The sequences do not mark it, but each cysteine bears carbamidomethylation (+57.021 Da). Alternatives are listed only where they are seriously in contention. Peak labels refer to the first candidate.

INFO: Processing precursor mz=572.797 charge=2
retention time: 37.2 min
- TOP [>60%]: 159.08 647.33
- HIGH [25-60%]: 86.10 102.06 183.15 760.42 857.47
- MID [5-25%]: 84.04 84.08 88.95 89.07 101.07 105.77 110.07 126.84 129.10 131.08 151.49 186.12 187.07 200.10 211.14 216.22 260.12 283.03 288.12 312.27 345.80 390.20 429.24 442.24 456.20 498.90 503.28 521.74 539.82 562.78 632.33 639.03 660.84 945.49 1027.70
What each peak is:
390.20	y4
503.28	y5
647.33	y7
760.42	y8
857.47	y9
429.24	y9++
159.08	b2
288.12	b3
129.10	y1-H2O
131.08	a2
260.12	a3
183.15	int(PI-CO)
187.07	int(GE)
211.14	int(PI)
84.04	imm E-H2O
84.08	imm K-NH3
86.10	imm L/I
102.06	imm E
Best hit: TGEPIGSLGGEK (confident)
Elemental formula: C48H81N13O19
Calculated mass: 1143.5772 Da
Bond coverage: 6 of 11
Protein match: WD repeat domain 1 (WDR1, A0A671UFB5)
Protein positions: 221-232
Protein's organism: Sparus aurata
Neutral mass: 1143.579 Da
Stretches of unproven order: T1-G2, G6-S7, G9-K12

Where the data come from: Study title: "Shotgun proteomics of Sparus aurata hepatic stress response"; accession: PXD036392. Sample organism: Sparus aurata. Conditions of this sample: material: liver; trial: net handling; time: 45 days. Peptides were produced with trypsin as the protease. Instrument used: Q Exactive.